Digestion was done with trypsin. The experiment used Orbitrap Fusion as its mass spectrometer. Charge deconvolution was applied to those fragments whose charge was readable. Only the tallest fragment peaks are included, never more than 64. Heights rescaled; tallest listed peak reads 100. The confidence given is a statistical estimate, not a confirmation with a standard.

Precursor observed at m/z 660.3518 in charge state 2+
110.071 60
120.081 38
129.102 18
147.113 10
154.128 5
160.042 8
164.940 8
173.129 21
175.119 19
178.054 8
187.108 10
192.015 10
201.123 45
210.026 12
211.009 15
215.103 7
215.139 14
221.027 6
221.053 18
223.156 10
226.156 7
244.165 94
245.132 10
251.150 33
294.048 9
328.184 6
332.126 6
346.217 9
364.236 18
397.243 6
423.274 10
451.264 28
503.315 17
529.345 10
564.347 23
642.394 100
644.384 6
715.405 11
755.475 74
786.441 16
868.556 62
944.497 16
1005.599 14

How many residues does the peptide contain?
Residue count: 13.

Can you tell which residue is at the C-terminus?
Arginine (R)

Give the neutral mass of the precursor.
In daltons, 1318.689, from (m/z − 1.00728) × 2.

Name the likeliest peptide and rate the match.
  LDFSAAADGALLR, secure

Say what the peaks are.
201.123 a2, 120.081 imm. F, 175.119 y1, 944.497 y10, 786.441 y8, 715.405 y7, 529.345 y5, 644.384 y6

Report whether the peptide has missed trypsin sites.
It has none.

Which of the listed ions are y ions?
y1, y5, y6, y7, y8 and y10.

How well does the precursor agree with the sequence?
The calculated m/z is 660.3513, so the error is +0.7 ppm.